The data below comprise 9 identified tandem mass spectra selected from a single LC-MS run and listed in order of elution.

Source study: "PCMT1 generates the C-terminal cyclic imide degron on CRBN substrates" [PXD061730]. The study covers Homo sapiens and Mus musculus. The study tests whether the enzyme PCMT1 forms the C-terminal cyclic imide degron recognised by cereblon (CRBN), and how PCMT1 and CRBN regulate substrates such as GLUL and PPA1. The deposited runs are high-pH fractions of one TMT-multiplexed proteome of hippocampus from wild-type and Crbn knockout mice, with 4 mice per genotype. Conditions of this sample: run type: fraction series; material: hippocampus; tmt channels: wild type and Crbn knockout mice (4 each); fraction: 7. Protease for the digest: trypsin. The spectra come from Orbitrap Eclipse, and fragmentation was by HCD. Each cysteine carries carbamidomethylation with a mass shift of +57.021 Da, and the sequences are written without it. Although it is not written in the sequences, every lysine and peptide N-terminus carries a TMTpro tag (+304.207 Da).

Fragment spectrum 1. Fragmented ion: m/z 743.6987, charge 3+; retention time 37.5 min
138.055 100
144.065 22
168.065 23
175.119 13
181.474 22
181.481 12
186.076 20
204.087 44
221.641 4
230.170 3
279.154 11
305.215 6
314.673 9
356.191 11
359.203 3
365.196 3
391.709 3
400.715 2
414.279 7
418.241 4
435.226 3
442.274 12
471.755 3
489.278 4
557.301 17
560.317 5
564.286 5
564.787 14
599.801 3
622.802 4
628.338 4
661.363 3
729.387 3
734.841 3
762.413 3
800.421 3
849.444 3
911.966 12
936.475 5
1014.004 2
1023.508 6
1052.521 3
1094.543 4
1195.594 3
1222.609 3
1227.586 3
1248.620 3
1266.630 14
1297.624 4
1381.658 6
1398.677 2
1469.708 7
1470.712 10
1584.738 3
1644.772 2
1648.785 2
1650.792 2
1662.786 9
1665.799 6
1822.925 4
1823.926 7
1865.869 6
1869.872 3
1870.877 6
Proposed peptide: HDATASSSTTAAATAR + O-linked sugar of composition HexNAc2 (+406.159 Da) (site open) - 90%
Peaks accounted for: HexNAc fragment oxonium = 138.055; HexNAc fragment oxonium = 144.065; HexNAc-2H2O oxonium = 168.065; y1 = 175.119; HexNAc-H2O oxonium = 186.076; HexNAc oxonium = 204.087; b1^2 = 221.641; b2^2 = 279.154; whole tag = 305.215; b3^2 = 314.673; b4-18^2 = 356.191; b4^2 = 365.196; b5-18^2 = 391.709; b5^2 = 400.715; a1 = 414.279; y4 = 418.241; b6-18^2 = 435.226; b1 = 442.274; y5 = 489.278; b2 = 557.301; y6 = 560.317; b3 = 628.338; y7 = 661.363; b4 = 729.387; y8 = 762.413; b5 = 800.421; y9 = 849.444; Y0^2 = 911.966; y10 = 936.475; y11 = 1023.508; y12 = 1094.543; y13 = 1195.594; y14-18 = 1248.620; y14 = 1266.630; y15 = 1381.658; Y0 = 1822.925; Y0 iso1 = 1823.926

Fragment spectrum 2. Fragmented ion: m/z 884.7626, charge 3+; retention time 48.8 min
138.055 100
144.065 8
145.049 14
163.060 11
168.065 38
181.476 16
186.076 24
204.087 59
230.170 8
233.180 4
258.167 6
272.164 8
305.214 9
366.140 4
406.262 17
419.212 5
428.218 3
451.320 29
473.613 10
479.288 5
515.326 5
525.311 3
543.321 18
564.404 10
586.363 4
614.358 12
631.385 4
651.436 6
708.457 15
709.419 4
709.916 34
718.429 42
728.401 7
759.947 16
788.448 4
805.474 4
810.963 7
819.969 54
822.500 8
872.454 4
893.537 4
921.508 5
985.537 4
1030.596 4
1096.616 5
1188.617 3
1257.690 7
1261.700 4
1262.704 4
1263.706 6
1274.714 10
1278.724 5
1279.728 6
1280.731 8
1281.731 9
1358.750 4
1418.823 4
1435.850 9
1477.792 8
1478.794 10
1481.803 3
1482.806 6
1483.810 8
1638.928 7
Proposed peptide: THAN[Glycan:HexNAc2Hex5]GSIK - 90%
Explained intensity: 68%; Residues the ladder does not order: none
Peaks accounted for: HexNAc fragment oxonium = 138.055; HexNAc fragment oxonium = 144.065; HexNAc-2H2O oxonium = 168.065; HexNAc-H2O oxonium = 186.076; HexNAc oxonium = 204.087; b2^2 = 272.164; whole tag = 305.214; HexHexNAc oxonium = 366.140; b1 = 406.262; b6-17^2 = 428.218; y1 = 451.320; Y0^3 = 479.288; a2 = 515.326; b2-18 = 525.311; b2 = 543.321; y2 = 564.404; a3 = 586.363; b3 = 614.358; y3 = 651.436; y4 = 708.457; Y0^2 = 718.429; b4 = 728.401; y5-17 = 805.474; Y1^2 = 819.969; y5 = 822.500; b6 = 872.454; y6 = 893.537; Y2^2 = 921.508; b7 = 985.537; y7 = 1030.596; Y0 = 1435.850; Y1 = 1638.928

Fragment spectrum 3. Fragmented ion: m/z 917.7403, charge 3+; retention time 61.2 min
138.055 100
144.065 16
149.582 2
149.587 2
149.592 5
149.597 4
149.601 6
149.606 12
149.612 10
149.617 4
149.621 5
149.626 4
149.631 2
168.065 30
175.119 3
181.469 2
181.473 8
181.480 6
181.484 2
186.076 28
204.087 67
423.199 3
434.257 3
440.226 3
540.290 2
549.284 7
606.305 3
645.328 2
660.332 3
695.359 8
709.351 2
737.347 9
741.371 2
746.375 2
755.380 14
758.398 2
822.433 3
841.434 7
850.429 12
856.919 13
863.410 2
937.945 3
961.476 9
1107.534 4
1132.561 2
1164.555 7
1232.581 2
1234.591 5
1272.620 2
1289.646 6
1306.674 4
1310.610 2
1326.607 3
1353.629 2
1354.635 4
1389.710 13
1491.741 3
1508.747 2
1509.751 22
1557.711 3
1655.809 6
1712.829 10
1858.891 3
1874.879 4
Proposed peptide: EDGMLPAN[Glycan:HexNAc4Hex3Fuc1]R - 90%
Explained intensity: 69%; Source protein: Neuronal cell adhesion molecule (Nrcam, Q810U4); Protein positions: 301-309; Residues the ladder does not order: P6-N8
Peaks accounted for: HexNAc fragment oxonium = 138.055; HexNAc fragment oxonium = 144.065; HexNAc-2H2O oxonium = 168.065; y1 = 175.119; HexNAc-H2O oxonium = 186.076; HexNAc oxonium = 204.087; b1 = 434.257; y4-17 = 440.226; b2 = 549.284; b3 = 606.305; a4 = 709.351; b4 = 737.347; y7-17 = 741.371; Y1^2 = 755.380; y7 = 758.398; a5 = 822.433; b5 = 850.429; Y2^2 = 856.919; Y3^2 = 937.945; b8 = 1132.561; Y0 = 1306.674; Y1 = 1509.751; Y1+Fuc = 1655.809; Y2 = 1712.829; Y2+Fuc = 1858.891; Y3 = 1874.879

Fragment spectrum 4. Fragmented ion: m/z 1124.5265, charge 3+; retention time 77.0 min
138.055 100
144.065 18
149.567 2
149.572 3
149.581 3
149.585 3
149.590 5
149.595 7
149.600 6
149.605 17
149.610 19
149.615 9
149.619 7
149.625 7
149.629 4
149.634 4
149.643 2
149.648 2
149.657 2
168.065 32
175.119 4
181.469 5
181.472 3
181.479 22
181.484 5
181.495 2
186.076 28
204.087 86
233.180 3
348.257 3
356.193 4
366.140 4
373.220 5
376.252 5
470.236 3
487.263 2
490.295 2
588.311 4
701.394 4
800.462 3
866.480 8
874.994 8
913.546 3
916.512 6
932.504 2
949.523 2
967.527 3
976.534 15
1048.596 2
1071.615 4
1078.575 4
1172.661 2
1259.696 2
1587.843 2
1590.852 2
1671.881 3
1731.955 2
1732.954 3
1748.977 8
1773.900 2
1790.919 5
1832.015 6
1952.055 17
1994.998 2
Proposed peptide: AN[Glycan:HexNAc4Hex5]STGTLVITNPTR - 90%
Explained intensity: 66%; Source protein: Contactin-1 (Cntn1, P12960); Protein positions: 493-506; Residues the ladder does not order: G5-T6, P12-T13
Peaks accounted for: HexNAc fragment oxonium = 138.055; HexNAc fragment oxonium = 144.065; HexNAc-2H2O oxonium = 168.065; y1 = 175.119; HexNAc-H2O oxonium = 186.076; HexNAc oxonium = 204.087; a1 = 348.257; y3-17 = 356.193; HexHexNAc oxonium = 366.140; y3 = 373.220; b1 = 376.252; y4-17 = 470.236; y4 = 487.263; b2 = 490.295; y5 = 588.311; y6 = 701.394; y7 = 800.462; Y0^2 = 874.994; y8 = 913.546; b7-17 = 932.504; b7 = 949.523; Y1^2 = 976.534; b8 = 1048.596; y10 = 1071.615; y11 = 1172.661; y12 = 1259.696; Y0 = 1748.977; Y1 = 1952.055

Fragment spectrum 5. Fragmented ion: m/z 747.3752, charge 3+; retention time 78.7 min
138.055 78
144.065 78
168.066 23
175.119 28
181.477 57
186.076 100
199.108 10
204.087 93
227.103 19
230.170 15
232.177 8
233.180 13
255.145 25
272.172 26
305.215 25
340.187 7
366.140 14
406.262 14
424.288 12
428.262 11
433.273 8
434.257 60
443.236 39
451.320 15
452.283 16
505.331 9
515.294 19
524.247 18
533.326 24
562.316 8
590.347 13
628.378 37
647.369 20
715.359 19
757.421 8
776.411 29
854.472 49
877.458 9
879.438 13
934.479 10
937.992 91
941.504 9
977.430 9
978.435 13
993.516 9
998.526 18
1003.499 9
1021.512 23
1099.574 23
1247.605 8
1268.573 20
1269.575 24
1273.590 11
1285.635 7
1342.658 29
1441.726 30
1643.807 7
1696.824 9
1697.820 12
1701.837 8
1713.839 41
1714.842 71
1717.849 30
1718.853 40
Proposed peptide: EVGGETGSPELSGVPR + O-linked sugar of composition HexNAc1Hex1 (+365.132 Da) (site open) - 90%
Peaks accounted for: HexNAc fragment oxonium = 138.055; HexNAc fragment oxonium = 144.065; HexNAc-2H2O oxonium = 168.066; y1 = 175.119; HexNAc-H2O oxonium = 186.076; internal-PE-28 = 199.108; HexNAc oxonium = 204.087; internal-PE = 227.103; y2-17 = 255.145; y2 = 272.172; whole tag = 305.215; internal-PEL = 340.187; HexHexNAc oxonium = 366.140; a1 = 406.262; y4 = 428.262; b1 = 434.257; a2 = 505.331; y5 = 515.294; b2 = 533.326; b3 = 590.347; y6 = 628.378; b4 = 647.369; y7 = 757.421; b5 = 776.411; y8 = 854.472; b6 = 877.458; b7 = 934.479; Y0^2 = 937.992; y9 = 941.504; a8 = 993.516; y10 = 998.526; b8-18 = 1003.499; b8 = 1021.512; y11 = 1099.574; b10 = 1247.605; y13 = 1285.635; y14 = 1342.658; y15 = 1441.726

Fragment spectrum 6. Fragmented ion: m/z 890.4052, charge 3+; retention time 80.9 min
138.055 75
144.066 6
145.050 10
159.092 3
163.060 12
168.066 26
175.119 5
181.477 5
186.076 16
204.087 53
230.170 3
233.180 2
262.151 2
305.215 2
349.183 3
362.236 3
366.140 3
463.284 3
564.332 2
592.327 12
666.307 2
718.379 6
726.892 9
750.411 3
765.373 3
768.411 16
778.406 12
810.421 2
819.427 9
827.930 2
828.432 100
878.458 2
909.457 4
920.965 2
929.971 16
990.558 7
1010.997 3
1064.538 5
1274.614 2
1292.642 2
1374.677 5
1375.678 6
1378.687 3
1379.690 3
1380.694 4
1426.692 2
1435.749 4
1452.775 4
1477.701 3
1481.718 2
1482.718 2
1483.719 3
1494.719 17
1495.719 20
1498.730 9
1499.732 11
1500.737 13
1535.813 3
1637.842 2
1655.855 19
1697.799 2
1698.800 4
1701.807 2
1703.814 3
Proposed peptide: GTEWLVN[Glycan:HexNAc2Hex5]SSR - 90%
Explained intensity: 65%; Residues the ladder does not order: L5-V6
Peaks accounted for: HexNAc fragment oxonium = 138.055; HexNAc fragment oxonium = 144.066; imm W = 159.092; HexNAc-2H2O oxonium = 168.066; y1 = 175.119; HexNAc-H2O oxonium = 186.076; HexNAc oxonium = 204.087; y2 = 262.151; whole tag = 305.215; y3 = 349.183; b1 = 362.236; HexHexNAc oxonium = 366.140; b2 = 463.284; a3 = 564.332; b3 = 592.327; Y0^2 = 726.892; a4 = 750.411; b4 = 778.406; Y1^2 = 828.432; Y2^2 = 929.971; b6 = 990.558; Y3^2 = 1010.997; Y0 = 1452.775; Y1 = 1655.855

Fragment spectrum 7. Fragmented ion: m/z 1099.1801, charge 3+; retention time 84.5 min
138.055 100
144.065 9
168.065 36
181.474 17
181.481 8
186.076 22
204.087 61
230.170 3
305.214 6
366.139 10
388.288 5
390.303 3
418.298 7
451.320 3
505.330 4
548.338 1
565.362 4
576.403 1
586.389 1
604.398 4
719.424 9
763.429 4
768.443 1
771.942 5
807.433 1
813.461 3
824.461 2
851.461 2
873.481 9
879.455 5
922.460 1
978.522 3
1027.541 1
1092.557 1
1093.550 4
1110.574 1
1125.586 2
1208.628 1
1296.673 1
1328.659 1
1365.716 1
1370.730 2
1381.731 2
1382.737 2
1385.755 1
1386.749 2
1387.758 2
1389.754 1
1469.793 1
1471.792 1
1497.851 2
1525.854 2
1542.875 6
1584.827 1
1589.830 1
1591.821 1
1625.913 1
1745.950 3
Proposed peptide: LSVDCVNK, glycosylated (about 1753 Da of glycan, composition uncertain) - 90%
Peaks accounted for: HexNAc fragment oxonium = 138.055; HexNAc fragment oxonium = 144.065; HexNAc-2H2O oxonium = 168.065; HexNAc-H2O oxonium = 186.076; HexNAc oxonium = 204.087; whole tag = 305.214; HexHexNAc oxonium = 366.139; a1 = 390.303; b1 = 418.298; y1 = 451.320; b2 = 505.330; y2-17 = 548.338; y2 = 565.362; a3 = 576.403; b3-18 = 586.389; b3 = 604.398; b4 = 719.424; Y0^2 = 771.942; y4-17 = 807.433; y4 = 824.461; a5 = 851.461; Y1^2 = 873.481; b5 = 879.455; y5-17 = 922.460; b6 = 978.522; b7 = 1092.557; y7 = 1125.586; Y0 = 1542.875; Y1 = 1745.950

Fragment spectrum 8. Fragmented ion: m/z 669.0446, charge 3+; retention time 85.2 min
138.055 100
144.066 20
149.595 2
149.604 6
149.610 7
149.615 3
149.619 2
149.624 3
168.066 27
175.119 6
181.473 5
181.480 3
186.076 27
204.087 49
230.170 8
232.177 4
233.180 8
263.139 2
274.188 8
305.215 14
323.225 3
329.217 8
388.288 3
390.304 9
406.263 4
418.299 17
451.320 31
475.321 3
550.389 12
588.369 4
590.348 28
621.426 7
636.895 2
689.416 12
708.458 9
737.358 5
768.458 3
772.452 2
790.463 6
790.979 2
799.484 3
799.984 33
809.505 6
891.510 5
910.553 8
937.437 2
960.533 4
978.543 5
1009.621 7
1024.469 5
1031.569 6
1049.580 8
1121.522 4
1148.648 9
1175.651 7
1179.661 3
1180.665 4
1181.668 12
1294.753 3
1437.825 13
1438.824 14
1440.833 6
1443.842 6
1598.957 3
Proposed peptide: IGDVTTSAVK, carrying O-linked sugar of composition HexNAc2 (+406.159 Da) at an undetermined site - 90%
Peaks accounted for: HexNAc fragment oxonium = 138.055; HexNAc fragment oxonium = 144.066; HexNAc-2H2O oxonium = 168.066; HexNAc-H2O oxonium = 186.076; HexNAc oxonium = 204.087; whole tag = 305.215; a1 = 390.304; b1 = 418.299; y1 = 451.320; b2 = 475.321; y2 = 550.389; b3 = 590.348; y3 = 621.426; b4 = 689.416; y4 = 708.458; b5-18 = 772.452; b5 = 790.463; Y0^2 = 799.984; y5 = 809.505; b6 = 891.510; y6 = 910.553; b7-18 = 960.533; b7 = 978.543; y7 = 1009.621; b8-18 = 1031.569; b8 = 1049.580; b9 = 1148.648; y9 = 1181.668; Y0 = 1598.957

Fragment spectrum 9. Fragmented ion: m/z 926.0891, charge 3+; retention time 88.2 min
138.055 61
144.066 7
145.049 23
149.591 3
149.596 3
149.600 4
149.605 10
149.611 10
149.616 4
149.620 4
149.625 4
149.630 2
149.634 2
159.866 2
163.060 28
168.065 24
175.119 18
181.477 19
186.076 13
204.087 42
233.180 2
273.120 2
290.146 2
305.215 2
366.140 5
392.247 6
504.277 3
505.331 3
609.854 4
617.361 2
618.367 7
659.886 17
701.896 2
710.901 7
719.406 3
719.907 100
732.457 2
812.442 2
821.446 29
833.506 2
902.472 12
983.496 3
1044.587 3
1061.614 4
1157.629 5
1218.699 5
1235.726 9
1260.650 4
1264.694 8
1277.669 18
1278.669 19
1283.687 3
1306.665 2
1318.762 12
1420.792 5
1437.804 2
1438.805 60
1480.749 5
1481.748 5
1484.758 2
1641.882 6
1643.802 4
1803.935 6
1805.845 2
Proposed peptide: SIN[Glycan:HexNAc2Hex7]LTLDR - 90%
Explained intensity: 63%; Residues the ladder does not order: none
Peaks accounted for: HexNAc fragment oxonium = 138.055; HexNAc fragment oxonium = 144.066; HexNAc-2H2O oxonium = 168.065; y1 = 175.119; HexNAc-H2O oxonium = 186.076; HexNAc oxonium = 204.087; y2-17 = 273.120; y2 = 290.146; whole tag = 305.215; HexHexNAc oxonium = 366.140; b1 = 392.247; y4 = 504.277; b2 = 505.331; y5 = 617.361; Y0^2 = 618.367; Y1^2 = 719.907; b4 = 732.457; Y2^2 = 821.446; b5 = 833.506; Y3^2 = 902.472; Y4^2 = 983.496; b7-17 = 1044.587; b7 = 1061.614; Y0 = 1235.726; Y1 = 1438.805; Y2 = 1641.882; Y3 = 1803.935